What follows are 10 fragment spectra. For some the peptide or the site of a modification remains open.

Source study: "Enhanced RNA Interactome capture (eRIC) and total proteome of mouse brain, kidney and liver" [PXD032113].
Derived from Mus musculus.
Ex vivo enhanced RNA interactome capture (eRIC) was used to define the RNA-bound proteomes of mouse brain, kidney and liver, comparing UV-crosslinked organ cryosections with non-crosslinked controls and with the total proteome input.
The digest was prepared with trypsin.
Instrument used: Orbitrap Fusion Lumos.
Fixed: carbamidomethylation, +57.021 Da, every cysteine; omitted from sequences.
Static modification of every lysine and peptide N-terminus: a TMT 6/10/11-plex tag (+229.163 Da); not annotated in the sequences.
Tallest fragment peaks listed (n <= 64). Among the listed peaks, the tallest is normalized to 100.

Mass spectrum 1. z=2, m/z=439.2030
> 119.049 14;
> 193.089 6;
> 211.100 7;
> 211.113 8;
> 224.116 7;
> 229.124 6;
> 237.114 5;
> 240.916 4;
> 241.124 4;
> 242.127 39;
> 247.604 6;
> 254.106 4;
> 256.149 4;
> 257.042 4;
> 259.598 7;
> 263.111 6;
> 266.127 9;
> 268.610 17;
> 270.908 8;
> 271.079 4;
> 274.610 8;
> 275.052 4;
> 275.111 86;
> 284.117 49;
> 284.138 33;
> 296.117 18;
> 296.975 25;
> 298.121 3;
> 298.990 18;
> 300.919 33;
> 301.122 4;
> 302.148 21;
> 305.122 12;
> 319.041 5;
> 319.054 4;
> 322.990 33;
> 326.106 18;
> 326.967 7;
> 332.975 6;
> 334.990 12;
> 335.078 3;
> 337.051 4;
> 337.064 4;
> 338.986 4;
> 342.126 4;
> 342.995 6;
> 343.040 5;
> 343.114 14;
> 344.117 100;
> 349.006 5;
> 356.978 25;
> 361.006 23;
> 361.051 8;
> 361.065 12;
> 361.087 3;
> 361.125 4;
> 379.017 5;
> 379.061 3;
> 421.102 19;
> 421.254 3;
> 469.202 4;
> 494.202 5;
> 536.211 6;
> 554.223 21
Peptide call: none found

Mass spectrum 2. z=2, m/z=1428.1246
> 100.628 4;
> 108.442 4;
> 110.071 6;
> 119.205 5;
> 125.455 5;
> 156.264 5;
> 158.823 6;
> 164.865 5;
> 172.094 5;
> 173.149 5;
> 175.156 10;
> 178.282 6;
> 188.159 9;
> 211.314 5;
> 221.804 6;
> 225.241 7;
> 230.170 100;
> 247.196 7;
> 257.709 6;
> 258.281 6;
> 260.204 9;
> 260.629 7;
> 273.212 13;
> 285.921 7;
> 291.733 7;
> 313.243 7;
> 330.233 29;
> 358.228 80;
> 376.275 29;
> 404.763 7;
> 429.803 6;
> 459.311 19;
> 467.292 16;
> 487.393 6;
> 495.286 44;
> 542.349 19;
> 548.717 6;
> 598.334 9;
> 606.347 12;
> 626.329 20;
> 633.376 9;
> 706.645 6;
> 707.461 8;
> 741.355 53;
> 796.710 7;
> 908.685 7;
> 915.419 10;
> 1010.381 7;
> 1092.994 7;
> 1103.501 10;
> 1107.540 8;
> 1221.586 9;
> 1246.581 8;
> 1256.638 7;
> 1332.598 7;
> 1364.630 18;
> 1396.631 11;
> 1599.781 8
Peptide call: QHMDSSTSAASSSNYCNQM[Oxidation]M[Oxidation]K
Conf.: strong, 90%
Could also be: none
Peaks accounted for: 110.071 (imm H) | 230.170 (intact tag) | 330.233 (a1) | 358.228 (b1) | 376.275 (y1) | 459.311 (y2-CH4SO) | 467.292 (a2) | 495.286 (b2) | 598.334 (a3) | 606.347 (y3-CH4SO) | 626.329 (b3) | 741.355 (b4) | 915.419 (b6) | 1103.501 (b8) | 1332.598 (b11)

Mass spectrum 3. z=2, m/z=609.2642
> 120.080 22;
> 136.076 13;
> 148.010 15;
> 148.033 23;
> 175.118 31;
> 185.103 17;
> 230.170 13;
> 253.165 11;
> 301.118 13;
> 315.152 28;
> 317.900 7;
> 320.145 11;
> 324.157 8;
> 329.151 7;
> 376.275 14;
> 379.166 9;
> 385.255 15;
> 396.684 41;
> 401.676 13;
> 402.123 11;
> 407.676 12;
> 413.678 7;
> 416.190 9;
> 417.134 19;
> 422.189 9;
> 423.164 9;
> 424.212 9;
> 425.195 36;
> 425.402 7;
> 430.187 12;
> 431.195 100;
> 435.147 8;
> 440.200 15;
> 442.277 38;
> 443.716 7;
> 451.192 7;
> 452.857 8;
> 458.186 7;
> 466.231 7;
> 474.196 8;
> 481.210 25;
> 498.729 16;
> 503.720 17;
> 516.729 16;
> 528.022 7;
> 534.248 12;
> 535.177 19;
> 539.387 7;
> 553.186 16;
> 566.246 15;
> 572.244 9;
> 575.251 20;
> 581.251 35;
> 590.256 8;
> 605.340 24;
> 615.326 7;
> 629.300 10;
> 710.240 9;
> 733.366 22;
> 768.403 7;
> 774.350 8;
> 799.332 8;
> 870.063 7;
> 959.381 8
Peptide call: not identified

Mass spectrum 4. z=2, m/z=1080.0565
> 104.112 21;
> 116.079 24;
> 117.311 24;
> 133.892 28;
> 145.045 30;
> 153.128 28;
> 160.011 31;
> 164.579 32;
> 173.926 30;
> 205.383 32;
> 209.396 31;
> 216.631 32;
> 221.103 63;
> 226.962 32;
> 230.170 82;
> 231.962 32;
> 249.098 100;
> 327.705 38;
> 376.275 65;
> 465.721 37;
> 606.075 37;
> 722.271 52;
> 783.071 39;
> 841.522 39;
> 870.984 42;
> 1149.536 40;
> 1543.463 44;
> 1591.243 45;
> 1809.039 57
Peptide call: not identified

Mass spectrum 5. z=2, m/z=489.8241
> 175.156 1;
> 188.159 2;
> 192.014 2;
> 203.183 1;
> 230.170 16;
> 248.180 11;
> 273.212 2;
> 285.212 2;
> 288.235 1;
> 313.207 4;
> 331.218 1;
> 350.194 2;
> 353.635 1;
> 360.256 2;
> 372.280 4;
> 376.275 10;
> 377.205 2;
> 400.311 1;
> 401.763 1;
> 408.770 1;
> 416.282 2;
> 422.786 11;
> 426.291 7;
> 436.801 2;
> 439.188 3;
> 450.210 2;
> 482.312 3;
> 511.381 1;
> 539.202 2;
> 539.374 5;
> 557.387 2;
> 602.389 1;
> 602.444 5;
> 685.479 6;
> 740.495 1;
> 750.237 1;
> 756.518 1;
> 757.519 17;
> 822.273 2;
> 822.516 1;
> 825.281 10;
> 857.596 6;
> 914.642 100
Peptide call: no peptide assigned

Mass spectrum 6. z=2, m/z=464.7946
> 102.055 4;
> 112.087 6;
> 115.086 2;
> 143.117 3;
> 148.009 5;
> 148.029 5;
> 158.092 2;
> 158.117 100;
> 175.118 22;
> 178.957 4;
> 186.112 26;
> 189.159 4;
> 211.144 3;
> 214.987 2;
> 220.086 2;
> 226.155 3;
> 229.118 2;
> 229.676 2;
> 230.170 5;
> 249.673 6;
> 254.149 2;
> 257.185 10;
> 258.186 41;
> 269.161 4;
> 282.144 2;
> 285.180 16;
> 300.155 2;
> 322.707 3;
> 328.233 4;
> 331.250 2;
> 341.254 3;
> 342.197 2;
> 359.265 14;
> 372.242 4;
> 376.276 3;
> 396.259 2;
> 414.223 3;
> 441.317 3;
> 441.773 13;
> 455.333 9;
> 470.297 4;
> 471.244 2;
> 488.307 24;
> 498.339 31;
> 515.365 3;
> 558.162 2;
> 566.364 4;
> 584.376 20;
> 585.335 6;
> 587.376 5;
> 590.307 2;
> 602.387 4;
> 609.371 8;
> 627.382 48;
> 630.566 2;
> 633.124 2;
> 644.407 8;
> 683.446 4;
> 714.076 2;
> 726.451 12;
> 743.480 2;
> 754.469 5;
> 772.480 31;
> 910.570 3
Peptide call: unidentified

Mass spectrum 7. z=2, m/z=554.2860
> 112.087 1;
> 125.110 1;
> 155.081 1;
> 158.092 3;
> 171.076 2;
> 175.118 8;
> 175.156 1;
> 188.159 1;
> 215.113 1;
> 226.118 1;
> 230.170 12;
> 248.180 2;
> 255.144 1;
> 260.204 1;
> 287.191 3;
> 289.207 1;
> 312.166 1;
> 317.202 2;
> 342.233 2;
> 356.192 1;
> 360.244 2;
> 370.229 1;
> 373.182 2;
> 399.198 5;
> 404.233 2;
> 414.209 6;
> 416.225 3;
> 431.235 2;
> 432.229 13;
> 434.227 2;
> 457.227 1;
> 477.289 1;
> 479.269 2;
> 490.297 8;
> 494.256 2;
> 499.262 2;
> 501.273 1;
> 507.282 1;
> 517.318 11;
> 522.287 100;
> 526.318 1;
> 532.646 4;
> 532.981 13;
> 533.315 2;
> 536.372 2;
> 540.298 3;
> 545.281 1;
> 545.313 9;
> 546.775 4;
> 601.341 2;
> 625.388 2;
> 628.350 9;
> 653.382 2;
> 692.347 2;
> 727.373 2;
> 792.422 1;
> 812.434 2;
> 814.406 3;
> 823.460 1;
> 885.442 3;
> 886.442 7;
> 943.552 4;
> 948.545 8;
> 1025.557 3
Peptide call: SDIM[Oxidation]PSGR
Conf.: moderate, 65%
Could also be: none of these (very weak, 35%)
Peaks accounted for: 112.087 (imm R-NH3) | 158.092 (y1-NH3) | 175.118 (y1) | 215.113 (y2-NH3) | 230.170 (intact tag) | 289.207 (a1) | 317.202 (b1) | 399.198 (y4-NH3) | 404.233 (a2) | 416.225 (y4) | 432.229 (b2) | 499.262 (y5-CH4SO) | 517.318 (a3) | 522.287 (precursor-CH4SO++) | 545.281 (precursor-H2O++) | 545.313 (b3) | 628.350 (b4-CH4SO) | 692.347 (b4) | 727.373 (y7-CH4SO) | 812.434 (b6-CH4SO)

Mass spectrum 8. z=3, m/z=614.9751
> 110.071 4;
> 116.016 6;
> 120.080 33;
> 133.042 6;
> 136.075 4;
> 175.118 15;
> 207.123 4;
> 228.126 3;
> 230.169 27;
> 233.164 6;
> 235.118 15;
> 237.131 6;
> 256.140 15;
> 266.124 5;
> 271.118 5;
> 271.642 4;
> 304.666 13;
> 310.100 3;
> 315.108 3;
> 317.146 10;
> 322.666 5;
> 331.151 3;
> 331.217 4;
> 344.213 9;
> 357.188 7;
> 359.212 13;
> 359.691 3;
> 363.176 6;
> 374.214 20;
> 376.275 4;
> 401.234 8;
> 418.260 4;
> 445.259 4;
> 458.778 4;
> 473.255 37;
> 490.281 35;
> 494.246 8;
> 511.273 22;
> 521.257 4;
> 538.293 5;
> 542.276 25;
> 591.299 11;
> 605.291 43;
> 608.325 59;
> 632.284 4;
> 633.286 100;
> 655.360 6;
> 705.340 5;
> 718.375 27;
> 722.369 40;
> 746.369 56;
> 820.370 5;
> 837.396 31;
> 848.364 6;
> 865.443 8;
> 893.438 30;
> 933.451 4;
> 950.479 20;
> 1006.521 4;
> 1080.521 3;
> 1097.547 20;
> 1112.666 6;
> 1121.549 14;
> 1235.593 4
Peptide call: no peptide assigned

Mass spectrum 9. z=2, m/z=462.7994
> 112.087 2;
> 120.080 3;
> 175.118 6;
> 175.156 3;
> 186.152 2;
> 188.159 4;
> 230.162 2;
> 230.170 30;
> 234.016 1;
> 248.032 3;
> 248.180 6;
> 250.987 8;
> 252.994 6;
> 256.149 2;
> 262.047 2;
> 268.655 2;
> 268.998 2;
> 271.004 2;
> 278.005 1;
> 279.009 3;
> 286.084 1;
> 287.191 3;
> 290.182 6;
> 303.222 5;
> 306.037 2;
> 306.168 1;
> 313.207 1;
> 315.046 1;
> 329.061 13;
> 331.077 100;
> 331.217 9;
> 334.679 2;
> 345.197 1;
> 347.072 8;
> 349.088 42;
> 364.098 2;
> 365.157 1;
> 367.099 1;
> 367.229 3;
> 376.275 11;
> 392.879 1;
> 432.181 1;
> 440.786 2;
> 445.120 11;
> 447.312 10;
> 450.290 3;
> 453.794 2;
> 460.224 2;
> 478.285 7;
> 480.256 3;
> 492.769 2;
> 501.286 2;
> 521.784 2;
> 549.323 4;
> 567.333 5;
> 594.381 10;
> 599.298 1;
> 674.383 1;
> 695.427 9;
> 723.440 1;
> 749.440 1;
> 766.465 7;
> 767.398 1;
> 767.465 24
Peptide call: unidentified

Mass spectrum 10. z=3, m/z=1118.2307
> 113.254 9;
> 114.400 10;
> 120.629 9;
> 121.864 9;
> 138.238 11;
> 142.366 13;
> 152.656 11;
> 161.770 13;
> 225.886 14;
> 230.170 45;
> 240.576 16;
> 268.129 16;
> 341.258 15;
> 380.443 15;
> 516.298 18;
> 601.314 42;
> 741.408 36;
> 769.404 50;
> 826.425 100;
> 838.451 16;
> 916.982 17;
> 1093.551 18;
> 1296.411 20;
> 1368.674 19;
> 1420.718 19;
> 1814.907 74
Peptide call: unknown